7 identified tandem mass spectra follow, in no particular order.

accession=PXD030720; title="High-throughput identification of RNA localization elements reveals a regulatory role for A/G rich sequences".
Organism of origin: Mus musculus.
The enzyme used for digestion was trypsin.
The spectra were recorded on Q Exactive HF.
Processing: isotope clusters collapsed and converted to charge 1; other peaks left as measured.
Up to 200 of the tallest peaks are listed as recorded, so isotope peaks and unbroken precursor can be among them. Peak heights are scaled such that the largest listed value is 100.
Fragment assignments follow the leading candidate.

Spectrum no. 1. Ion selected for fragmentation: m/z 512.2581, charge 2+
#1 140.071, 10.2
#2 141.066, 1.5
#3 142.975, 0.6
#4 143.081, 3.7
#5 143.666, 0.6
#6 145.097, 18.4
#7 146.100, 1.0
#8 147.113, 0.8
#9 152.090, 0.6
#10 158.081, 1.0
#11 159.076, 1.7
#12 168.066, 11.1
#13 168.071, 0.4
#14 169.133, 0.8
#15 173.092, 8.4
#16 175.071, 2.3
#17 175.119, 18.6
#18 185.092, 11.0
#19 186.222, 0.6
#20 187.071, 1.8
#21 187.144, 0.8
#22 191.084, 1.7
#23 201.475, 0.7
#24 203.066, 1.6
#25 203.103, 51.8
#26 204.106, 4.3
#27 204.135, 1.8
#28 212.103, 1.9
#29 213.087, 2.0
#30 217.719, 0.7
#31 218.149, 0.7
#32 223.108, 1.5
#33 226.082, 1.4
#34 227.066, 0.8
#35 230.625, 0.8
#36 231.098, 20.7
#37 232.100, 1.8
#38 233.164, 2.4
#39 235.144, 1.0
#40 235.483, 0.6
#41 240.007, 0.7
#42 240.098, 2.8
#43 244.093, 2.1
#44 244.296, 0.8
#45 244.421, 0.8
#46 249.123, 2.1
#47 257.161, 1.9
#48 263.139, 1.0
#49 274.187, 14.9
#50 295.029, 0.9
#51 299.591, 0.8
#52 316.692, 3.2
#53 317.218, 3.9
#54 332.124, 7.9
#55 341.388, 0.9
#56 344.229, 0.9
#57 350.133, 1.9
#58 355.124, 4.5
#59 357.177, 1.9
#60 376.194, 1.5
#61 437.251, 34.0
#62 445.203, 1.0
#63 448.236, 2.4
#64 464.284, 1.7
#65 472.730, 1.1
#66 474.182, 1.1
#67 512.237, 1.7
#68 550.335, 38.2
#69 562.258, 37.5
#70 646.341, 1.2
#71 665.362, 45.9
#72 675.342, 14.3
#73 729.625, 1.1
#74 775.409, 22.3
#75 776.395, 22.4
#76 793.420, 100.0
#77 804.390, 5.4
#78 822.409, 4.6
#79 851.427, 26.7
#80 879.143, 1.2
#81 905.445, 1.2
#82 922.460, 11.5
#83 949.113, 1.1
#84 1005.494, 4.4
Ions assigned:
175.119 → y1
274.187 → y2
437.251 → y3
550.335 → y4
665.362 → y5
793.420 → y6
922.460 → y7
231.098 → b2
474.182 → b4
257.161 → y2-17
775.409 → y6-18
776.395 → y6-17
905.445 → y7-17
213.087 → b2-18
203.103 → a2
235.144 → YV-28 internal
244.093 → QD internal
263.139 → YV internal
357.177 → QDL internal
204.106 → a2 13C
232.100 → b2 13C
What it could be: {"TEQDLYVR": 0.99}

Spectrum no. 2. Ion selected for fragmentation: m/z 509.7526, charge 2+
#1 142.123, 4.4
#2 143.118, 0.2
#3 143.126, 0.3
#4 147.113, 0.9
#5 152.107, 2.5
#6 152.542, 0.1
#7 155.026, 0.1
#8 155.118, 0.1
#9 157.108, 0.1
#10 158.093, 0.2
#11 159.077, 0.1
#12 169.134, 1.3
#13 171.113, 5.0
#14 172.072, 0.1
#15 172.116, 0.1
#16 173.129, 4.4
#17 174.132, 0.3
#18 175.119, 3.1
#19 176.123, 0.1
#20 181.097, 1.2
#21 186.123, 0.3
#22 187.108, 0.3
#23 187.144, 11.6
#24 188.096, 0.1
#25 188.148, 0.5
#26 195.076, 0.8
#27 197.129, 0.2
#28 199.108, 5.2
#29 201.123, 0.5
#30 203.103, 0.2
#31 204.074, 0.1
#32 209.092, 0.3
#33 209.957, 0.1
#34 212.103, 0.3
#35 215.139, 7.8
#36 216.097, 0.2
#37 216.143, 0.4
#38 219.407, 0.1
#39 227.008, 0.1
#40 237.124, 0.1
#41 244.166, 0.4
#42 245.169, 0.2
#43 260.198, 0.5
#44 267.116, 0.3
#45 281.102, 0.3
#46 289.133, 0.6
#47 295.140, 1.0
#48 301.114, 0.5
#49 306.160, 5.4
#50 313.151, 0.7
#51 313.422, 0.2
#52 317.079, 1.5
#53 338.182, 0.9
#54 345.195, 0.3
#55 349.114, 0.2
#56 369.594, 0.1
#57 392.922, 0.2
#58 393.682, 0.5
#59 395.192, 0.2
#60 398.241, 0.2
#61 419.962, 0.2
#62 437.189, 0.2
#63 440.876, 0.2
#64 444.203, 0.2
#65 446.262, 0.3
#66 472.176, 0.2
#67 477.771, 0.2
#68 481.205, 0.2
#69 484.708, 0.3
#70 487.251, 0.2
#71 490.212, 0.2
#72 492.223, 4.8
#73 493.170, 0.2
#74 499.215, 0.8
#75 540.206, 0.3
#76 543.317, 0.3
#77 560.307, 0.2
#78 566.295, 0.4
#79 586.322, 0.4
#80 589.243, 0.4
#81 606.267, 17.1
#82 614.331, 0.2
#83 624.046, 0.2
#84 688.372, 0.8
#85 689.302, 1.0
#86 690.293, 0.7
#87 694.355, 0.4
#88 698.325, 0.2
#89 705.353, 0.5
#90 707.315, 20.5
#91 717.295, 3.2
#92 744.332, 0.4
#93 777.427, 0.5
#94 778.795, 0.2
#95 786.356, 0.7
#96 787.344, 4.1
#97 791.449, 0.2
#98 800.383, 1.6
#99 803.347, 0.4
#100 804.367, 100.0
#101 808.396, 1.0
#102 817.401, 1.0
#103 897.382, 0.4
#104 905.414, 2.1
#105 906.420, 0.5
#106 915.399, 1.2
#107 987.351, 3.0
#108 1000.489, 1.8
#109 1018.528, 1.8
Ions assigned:
175.119 → y1
306.160 → y2
492.223 → y4
606.267 → y5
707.315 → y6
804.367 → y7
905.414 → y8
215.139 → b2
157.108 → y1-18
158.093 → y1-17
289.133 → y2-17
589.243 → y5-17
689.302 → y6-18
690.293 → y6-17
786.356 → y7-18
787.344 → y7-17
393.682 → y7-18(2+)
444.203 → y8-18(2+)
197.129 → b2-18
566.295 → b6-18
187.144 → a2
171.113 → TP-28 internal
172.072 → NG internal
181.097 → TP-18 internal
199.108 → TP internal
216.097 → TN internal
295.140 → PTN-18 internal
301.114 → NGE internal
313.151 → PTN internal
499.215 → PTNGE internal
172.116 → TP-28 internal 13C
176.123 → y1 13C
188.148 → a2 13C
216.143 → b2 13C
906.420 → y8 13C
What it could be: {"LTPTNGEMR": 0.99}

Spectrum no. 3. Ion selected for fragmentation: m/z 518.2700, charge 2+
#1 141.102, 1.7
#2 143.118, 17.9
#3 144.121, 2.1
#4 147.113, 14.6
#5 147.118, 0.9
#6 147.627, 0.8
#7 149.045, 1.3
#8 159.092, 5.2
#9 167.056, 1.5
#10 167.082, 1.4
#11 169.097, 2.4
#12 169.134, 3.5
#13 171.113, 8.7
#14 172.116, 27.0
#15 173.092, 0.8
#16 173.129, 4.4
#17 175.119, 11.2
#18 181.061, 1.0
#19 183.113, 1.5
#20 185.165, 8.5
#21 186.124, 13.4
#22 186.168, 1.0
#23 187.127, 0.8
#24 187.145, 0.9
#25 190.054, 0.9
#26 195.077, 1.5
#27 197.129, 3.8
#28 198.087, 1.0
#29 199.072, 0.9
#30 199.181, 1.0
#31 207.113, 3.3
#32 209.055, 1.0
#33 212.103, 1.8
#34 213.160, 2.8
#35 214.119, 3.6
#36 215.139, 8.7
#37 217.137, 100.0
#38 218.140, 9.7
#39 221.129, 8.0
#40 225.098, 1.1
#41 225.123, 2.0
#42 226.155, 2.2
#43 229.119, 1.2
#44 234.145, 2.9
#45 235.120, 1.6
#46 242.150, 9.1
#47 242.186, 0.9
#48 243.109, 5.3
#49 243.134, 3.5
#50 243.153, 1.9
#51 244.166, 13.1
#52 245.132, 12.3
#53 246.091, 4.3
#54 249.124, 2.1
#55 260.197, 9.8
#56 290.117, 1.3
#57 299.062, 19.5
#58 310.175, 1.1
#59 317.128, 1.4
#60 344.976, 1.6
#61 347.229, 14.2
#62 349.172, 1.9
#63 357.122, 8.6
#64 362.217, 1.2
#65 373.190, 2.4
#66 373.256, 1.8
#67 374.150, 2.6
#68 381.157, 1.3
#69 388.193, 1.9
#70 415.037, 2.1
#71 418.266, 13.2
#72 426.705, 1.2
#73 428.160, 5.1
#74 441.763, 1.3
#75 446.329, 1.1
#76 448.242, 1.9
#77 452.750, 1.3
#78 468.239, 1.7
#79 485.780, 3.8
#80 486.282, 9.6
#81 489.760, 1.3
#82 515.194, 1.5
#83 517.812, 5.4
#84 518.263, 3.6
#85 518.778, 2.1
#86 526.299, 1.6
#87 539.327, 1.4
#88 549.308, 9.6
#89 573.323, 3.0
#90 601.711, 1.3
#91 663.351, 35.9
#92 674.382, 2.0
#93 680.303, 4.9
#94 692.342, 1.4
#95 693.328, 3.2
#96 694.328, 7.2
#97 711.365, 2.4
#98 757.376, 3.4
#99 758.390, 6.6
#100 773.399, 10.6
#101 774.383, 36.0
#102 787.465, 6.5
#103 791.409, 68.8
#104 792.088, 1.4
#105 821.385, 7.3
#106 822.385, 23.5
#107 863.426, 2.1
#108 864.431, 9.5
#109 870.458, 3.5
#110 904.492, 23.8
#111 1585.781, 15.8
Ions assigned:
147.113 → y1
260.197 → y2
347.229 → y3
418.266 → y4
549.308 → y5
663.351 → y6
791.409 → y7
904.492 → y8
452.750 → y8(2+)
245.132 → b2
373.190 → b3
242.186 → y2-18
773.399 → y7-18
774.383 → y7-17
217.137 → a2
242.150 → LQ internal
243.109 → QN internal
246.091 → NM internal
290.117 → MAS internal
317.128 → NMA internal
374.150 → QNM internal
218.140 → a2 13C
What it could be: {"MLQNMASIK": 0.99}

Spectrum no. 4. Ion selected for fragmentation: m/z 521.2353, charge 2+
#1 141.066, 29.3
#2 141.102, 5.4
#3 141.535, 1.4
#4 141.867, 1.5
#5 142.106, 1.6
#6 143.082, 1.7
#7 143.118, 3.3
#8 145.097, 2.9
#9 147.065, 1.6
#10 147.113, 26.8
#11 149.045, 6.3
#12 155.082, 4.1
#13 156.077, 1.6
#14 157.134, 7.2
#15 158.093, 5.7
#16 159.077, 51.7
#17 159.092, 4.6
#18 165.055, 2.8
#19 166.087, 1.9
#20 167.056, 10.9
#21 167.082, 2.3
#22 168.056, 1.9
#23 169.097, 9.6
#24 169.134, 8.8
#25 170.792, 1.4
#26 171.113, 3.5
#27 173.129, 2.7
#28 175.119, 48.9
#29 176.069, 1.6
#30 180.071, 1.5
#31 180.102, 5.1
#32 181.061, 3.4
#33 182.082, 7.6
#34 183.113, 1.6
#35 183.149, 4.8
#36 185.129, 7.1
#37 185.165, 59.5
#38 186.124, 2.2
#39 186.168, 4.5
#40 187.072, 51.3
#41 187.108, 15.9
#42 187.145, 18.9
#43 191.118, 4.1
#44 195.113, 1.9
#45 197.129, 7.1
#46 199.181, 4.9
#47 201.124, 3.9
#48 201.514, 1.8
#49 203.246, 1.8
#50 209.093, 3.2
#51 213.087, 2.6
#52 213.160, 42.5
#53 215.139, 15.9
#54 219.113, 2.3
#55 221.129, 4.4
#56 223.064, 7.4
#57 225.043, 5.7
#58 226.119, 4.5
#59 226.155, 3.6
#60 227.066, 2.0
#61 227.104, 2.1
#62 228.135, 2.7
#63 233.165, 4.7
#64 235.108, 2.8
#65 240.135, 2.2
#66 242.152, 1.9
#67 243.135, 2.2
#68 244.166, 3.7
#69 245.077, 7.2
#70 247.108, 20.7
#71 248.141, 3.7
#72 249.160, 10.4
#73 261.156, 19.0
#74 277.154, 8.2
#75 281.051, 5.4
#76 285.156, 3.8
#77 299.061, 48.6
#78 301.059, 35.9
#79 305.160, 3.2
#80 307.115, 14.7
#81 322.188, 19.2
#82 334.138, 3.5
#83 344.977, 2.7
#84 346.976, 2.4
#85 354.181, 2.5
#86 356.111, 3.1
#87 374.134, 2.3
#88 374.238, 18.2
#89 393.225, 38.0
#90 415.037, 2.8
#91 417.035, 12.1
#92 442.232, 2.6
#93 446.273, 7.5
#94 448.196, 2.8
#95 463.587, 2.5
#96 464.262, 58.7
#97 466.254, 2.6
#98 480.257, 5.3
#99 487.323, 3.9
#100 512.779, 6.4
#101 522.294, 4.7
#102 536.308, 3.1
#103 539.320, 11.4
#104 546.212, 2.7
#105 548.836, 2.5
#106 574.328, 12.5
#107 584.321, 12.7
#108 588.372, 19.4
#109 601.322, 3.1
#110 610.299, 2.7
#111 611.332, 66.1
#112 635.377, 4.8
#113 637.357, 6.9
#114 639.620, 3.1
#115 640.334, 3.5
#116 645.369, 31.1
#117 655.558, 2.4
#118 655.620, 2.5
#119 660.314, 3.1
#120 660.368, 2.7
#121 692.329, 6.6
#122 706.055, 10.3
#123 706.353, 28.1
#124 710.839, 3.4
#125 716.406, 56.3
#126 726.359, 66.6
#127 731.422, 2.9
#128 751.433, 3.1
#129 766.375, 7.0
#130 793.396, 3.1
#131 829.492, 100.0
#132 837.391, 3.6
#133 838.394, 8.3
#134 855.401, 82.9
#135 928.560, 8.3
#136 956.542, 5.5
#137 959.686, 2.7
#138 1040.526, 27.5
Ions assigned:
175.119 → y1
322.188 → y2
393.225 → y3
464.262 → y4
611.332 → y5
726.359 → y6
855.401 → y7
187.072 → b2
158.093 → y1-17
305.160 → y2-17
837.391 → y7-18
159.077 → a2
334.138 → DFA internal
What it could be: {"GEEDFAAFR": 0.99}

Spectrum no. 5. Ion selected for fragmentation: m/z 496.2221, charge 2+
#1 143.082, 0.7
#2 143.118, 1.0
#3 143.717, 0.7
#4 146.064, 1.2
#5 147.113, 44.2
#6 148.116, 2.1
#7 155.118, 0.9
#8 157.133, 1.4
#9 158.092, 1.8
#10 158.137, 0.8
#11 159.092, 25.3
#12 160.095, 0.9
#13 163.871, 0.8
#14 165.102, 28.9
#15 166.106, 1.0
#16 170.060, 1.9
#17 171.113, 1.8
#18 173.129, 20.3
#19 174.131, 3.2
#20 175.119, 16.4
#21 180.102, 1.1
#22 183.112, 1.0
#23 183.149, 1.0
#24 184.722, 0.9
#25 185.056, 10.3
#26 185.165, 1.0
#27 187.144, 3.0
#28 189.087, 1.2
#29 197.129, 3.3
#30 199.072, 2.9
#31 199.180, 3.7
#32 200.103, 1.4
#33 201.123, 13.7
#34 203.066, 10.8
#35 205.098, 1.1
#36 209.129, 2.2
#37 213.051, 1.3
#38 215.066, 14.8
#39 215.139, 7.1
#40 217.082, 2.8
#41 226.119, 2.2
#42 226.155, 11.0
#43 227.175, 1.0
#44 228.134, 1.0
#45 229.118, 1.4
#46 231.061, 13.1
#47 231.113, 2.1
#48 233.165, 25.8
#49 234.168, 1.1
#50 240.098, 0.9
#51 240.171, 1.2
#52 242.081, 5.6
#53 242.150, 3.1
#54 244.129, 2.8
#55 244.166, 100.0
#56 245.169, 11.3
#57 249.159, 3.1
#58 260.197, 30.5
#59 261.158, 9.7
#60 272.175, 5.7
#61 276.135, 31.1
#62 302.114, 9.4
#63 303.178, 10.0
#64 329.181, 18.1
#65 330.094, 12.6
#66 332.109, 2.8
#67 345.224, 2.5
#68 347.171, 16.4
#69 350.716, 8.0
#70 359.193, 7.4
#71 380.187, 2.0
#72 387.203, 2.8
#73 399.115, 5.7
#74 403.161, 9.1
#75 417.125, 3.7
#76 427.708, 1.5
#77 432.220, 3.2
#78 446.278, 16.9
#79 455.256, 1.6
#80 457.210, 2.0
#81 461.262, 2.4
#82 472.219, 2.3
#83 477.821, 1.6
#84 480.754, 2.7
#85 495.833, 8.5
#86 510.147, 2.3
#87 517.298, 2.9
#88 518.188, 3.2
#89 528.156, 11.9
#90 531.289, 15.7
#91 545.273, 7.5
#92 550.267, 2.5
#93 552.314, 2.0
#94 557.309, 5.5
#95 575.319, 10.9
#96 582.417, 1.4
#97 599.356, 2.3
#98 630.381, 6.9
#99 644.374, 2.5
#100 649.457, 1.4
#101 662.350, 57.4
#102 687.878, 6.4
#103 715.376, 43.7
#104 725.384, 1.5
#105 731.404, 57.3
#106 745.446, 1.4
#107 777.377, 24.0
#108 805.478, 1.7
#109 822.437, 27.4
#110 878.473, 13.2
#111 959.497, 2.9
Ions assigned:
147.113 → y1
260.197 → y2
446.278 → y3
575.319 → y4
662.350 → y5
777.377 → y6
215.066 → b2
330.094 → b3
417.125 → b4
557.309 → y4-18
380.187 → y6-18(2+)
399.115 → b4-18
528.156 → b5-18
332.109 → DSE internal
403.161 → SEW internal
518.188 → DSEW internal
159.092 → imm(W)
148.116 → y1 13C
160.095 → imm(W) 13C
What it could be: {"[Acetyl]-GDDSEWLK": 0.99}

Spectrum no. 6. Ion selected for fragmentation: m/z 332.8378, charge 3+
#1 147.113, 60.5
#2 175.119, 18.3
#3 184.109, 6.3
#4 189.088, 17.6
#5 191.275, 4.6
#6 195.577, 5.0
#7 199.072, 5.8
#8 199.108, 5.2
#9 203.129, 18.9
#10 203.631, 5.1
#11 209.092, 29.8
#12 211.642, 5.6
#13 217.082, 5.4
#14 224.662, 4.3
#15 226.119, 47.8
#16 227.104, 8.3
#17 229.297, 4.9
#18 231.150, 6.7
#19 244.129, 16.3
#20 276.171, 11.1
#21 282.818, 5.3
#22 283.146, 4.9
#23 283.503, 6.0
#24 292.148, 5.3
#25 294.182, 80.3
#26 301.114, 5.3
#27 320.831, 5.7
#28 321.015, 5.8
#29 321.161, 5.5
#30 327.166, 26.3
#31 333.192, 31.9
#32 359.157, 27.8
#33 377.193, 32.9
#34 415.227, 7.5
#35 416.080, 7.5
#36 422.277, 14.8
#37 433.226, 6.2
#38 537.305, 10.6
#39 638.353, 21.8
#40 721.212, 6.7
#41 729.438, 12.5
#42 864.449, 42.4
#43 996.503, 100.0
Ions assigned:
147.113 → y1
294.182 → y2
422.277 → y3
211.642 → y3(2+)
537.305 → y4
638.353 → y5
377.193 → y6(2+)
244.129 → b2
359.157 → b3
276.171 → y2-18
203.129 → y3-17(2+)
864.449 → y7-17
226.119 → b2-18
227.104 → b2-17
327.166 → parent-17(3+)
996.503 → parent
189.088 → DT-28 internal
199.072 → DT-18 internal
217.082 → DT internal
203.631 → y3-17(2+) 13C
What it could be: {"DKDTDKFK": 0.99}

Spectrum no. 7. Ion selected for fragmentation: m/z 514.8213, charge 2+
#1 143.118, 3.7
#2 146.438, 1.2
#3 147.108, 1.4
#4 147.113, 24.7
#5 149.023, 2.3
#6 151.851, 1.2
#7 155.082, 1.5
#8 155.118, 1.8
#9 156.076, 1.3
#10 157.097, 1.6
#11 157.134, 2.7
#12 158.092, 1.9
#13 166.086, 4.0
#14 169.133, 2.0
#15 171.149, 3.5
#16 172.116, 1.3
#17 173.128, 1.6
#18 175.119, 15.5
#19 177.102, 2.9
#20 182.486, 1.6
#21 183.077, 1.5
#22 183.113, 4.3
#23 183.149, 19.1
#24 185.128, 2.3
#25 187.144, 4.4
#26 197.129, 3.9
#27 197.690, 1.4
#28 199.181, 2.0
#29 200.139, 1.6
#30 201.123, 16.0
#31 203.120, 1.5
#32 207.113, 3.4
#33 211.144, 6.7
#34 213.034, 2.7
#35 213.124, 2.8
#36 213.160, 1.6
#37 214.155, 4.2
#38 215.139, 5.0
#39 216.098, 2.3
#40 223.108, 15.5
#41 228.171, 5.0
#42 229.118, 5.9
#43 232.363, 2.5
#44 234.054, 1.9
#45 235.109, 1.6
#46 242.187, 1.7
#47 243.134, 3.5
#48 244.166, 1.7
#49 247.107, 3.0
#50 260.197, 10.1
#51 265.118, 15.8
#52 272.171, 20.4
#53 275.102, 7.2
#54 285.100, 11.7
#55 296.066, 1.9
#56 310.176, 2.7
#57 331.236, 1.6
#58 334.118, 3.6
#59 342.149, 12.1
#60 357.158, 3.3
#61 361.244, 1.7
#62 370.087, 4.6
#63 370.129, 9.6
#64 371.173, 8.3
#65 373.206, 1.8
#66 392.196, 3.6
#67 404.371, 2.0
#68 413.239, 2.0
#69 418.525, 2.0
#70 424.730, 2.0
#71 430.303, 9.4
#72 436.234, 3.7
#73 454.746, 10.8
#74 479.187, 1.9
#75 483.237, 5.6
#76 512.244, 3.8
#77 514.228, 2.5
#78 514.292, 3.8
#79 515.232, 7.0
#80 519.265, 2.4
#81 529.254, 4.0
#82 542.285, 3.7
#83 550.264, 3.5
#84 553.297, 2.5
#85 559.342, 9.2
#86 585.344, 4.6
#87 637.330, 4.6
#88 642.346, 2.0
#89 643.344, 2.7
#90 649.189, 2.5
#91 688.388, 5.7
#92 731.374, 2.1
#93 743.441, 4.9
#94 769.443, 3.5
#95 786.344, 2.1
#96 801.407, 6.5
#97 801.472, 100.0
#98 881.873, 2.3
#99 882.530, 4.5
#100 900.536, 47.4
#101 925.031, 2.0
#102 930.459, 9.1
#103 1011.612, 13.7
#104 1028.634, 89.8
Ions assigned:
147.113 → y1
260.197 → y2
430.303 → y4
559.342 → y5
688.388 → y6
801.472 → y7
900.536 → y8
228.171 → b2
769.443 → b7
882.530 → b8
242.187 → y2-18
211.144 → b2-17
1028.634 → parent
413.239 → EGLL internal
What it could be: {"KVLEEGLLK": 0.99}